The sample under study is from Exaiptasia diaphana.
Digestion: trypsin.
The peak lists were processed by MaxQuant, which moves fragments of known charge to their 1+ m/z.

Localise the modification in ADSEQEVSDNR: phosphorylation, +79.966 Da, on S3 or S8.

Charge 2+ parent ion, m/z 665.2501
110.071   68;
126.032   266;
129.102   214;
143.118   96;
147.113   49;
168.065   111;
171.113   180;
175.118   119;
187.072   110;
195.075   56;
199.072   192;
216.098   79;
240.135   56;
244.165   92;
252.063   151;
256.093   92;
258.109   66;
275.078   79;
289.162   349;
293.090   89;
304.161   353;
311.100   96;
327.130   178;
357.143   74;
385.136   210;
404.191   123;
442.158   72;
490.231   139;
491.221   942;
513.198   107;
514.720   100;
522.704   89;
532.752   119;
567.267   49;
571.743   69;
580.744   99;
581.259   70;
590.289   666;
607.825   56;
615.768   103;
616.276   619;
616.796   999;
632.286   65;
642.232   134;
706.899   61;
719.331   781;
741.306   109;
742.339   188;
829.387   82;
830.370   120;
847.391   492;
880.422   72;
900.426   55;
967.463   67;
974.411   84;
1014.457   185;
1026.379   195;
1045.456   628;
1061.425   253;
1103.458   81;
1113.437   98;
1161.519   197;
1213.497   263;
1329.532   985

The modification is located at S3, i.e. ADS(ph)EQEVSDNR. y4 at 491.221, y5 at 590.289 and y6 at 719.331 can be explained by S3 but not by S8.

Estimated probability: 99%
Peak annotations:
491.22 → y4
719.33 → y6
590.29 → y5
1045.46 → y9-H3PO4
847.39 → y7
289.16 → y2
385.14 → b4-H3PO4
642.23 → b6-H3PO4
404.19 → y3
830.37 → y7-NH3
175.12 → y1
187.07 → b2
741.31 → b7-H3PO4
513.20 → b5-H3PO4
580.74 → y10-H3PO4++
256.09 → b3-H3PO4
829.39 → y7-H2O